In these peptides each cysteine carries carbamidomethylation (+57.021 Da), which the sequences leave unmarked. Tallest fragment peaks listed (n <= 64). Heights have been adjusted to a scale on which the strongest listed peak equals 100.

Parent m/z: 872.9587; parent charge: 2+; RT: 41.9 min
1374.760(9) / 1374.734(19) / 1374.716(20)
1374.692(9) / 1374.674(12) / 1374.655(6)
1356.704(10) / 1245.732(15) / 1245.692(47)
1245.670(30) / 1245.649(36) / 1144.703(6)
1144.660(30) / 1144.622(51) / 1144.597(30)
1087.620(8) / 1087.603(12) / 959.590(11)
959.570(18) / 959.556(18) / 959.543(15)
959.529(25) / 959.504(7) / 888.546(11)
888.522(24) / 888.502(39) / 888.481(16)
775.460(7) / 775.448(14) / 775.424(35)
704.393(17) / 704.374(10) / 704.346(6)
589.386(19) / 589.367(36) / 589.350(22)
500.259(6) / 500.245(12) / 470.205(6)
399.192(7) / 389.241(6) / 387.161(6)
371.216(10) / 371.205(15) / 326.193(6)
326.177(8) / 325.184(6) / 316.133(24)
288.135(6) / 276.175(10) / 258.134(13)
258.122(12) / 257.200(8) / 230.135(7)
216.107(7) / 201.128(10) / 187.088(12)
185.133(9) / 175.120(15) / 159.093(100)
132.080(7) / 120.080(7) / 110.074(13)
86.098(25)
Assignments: 86.098 [imm L/I], 159.093 [imm W], 175.120 [y1], 371.205 [b3], 500.245 [b4], 589.367 [y5], 704.393 [y6], 775.424 [y7], 888.522 [y8], 959.556 [y9], 1087.603 [y10], 1144.622 [y11], 1245.670 [y12], 1356.704 [b13], 1374.716 [y13]
First choice: LAWETGQALADSLLTR, 99%
Modifications: none
Precursor error: -7.3 ppm
Share of listed intensity explained: 39%
Bonds covered: 11 of 15
Observed mass: 1743.903 Da
Order taken from the database: L1-W3, S12-L13, L14-T15

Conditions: The sample derives from Streptomyces globisporus. Proteins were proteolysed with trypsin. The data come from TripleTOF 5600.